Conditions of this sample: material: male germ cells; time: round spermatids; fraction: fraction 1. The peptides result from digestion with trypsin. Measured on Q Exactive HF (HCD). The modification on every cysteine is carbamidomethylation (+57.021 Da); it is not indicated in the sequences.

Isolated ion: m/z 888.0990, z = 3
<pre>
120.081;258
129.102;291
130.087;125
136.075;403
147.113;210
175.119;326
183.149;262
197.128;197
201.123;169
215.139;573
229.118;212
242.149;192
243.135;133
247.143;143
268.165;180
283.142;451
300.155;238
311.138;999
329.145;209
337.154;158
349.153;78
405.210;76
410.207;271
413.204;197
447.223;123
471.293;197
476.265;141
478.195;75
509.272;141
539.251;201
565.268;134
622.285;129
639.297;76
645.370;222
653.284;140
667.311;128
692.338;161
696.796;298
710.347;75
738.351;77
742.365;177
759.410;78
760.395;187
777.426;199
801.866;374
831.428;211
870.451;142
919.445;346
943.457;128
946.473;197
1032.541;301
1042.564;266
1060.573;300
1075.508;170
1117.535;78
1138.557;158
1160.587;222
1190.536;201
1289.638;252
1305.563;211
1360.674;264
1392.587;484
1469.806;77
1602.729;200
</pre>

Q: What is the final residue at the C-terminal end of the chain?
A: R, that is, arginine.

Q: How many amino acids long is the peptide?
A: The peptide has 24 residues.

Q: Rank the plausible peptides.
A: EIGNLLHPSVPISN(+0.98)DEDADNKVER
How sure: firm, 99%

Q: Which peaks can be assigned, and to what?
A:
175.119	y1
215.139	a2
243.135	b2
300.155	b3
413.204	internal PISN(+0.98)
509.272	b5-H2O
645.370	y5
653.284	y11++
696.796	y12++
759.410	b7-H2O
760.395	y6
777.426	b7
801.866	y14++
831.428	y7
943.457	y17++
946.473	y8
1042.564	b10-H2O
1060.573	b10
1075.508	y9
1190.536	y10
1305.563	y11
1392.587	y12
1602.729	y14

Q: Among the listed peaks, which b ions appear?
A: b2, b3, b7 and b10.